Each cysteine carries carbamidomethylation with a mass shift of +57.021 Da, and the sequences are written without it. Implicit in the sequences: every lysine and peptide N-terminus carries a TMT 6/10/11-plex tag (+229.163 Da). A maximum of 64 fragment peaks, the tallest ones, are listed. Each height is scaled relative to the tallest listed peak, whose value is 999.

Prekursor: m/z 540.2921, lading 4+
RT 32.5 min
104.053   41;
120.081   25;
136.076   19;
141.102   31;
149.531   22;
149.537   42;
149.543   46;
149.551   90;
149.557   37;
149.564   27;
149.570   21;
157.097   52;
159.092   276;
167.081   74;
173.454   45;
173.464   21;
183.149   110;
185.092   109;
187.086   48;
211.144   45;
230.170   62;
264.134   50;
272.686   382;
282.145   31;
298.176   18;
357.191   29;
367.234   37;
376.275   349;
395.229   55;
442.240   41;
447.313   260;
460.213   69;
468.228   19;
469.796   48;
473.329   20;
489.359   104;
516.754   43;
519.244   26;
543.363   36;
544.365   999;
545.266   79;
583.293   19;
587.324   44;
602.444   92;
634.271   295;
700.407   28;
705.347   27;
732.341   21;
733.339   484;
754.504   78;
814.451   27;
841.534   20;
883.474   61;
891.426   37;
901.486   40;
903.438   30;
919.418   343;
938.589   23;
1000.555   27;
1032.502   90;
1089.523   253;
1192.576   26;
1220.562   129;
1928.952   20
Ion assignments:
y1 376.275
y2 447.313
y3 544.365
y3(2+) 272.686
y5 754.504
y6 841.534
y7 938.589
y7(2+) 469.796
b2 519.244
b3 634.271
b4 733.339
b5 919.418
b6 1032.502
b7 1089.523
b8 1220.562
a4 705.347
a5 891.426
a8 1192.576
PS-CO internal 157.097
PS-H2O internal 167.081
PI-CO internal 183.149
PS internal 185.092
PI internal 211.144
PSP-H2O internal 264.134
PSP internal 282.145
SPI internal 298.176
WLG internal 357.191
PSPI internal 395.229
Imm-M 104.053
Imm-W 159.092
intact tag 230.170
Shortlist:
* CEDVWLGMPSPIPAK 99%
Formula: C92[13C]8H158N20[15N]2O26S2
Monoisotopic mass: 2157.1368 Da
Cleavages seen: 12 of 14
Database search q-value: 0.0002
Protein match: EF-hand domain-containing family member C2 (EFHC2, Q5JST6)
Precursor neutral mass: 2157.139 Da
Order not fixed by the main ion series: C1-E2, P11-I12

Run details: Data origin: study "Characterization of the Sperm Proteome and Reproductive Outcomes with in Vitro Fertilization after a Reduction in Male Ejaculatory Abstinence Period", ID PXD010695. Source organism: Homo sapiens. Recorded for this sample: material: sperm from semen; clinical group: normal. Protease: trypsin. Note that the data were acquired on Orbitrap Fusion with HCD fragmentation.